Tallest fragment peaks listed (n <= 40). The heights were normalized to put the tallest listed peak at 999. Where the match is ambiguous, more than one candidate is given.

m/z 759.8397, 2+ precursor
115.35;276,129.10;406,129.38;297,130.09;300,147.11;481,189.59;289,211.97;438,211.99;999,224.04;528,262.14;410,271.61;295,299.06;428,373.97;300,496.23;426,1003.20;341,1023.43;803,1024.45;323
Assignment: TDREDKYDFSDK
Est. probability: 90%
Modified residues: none; Chemical formula: C64H95N17O26; Theoretical neutral mass: 1517.6634 Da; Error: +0.9 ppm; Bond coverage: 3 of 11; Protein: L-cystine-binding protein TcyA (tcyA, P42199); Position in protein: 116-127; Organism: Bacillus subtilis
Identified fragments: {"b8": 1023.43, "y1": 147.11, "y4": 496.23, "y2": 262.14, "y1-H2O": 129.10, "y1-NH3": 130.09}

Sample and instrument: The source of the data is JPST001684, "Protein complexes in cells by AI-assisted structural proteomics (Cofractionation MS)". organism=Bacillus subtilis subsp. subtilis str. 168. Sample conditions: strain: 168. Peptides were generated by digestion with trypsin. The experiment used Q Exactive as its mass spectrometer.